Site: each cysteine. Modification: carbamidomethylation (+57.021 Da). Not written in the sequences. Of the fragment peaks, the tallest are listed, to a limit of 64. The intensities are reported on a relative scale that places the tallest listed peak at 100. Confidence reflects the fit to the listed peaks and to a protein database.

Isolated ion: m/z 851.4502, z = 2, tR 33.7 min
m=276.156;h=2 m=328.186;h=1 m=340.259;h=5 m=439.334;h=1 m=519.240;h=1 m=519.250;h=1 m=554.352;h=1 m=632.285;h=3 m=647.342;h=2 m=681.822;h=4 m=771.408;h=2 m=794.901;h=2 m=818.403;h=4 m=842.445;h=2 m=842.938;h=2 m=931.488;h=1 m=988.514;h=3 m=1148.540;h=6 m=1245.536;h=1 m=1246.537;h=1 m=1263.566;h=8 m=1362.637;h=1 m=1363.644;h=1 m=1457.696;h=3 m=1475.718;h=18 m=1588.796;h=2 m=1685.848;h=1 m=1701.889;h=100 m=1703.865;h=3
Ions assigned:
1701.889	prec
1475.718	y13
1263.566	y11
1148.540	y10
340.259	b3
681.822	y12^2+
818.403	y7
632.285	y11^2+
1457.696	y13-18
988.514	y9
1588.796	y14
647.342	y5
771.408	b7
842.938	prec-17^2+
794.901	y14^2+
276.156	y2
842.445	prec-18^2+
1363.644	y12 iso1
439.334	b4
1246.537	y11-17
554.352	b5
519.240	y4
1362.637	y12
931.488	y8
328.186	internal LVD
Sequences that fit:
1) LILVDCGLGNKQDEK, 0.99
Mods: only the fixed ones; Calculated monoisotopic mass: 1700.8767 Da; Precursor mass error: +5.4 ppm; Intensity explained: 96%; Cleavages seen: 11 of 14; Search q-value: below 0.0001; From protein: MBL fold metallo-hydrolase (D1631_17405, A0A3M7TKA9); Position in protein: 54-68; Precursor neutral mass: 1700.886 Da; Order not fixed by the main ion series: G9-N10, Q12-D13, E14-K15

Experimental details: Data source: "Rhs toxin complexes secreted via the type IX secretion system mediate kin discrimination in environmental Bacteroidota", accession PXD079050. Organism of origin: Chryseobacterium nematophagum. Recorded for this sample: material: culture supernatant (secreted proteins); time: overnight culture; extract: TCA precipitation. Digestion protease: trypsin. The peptides were measured on timsTOF HT.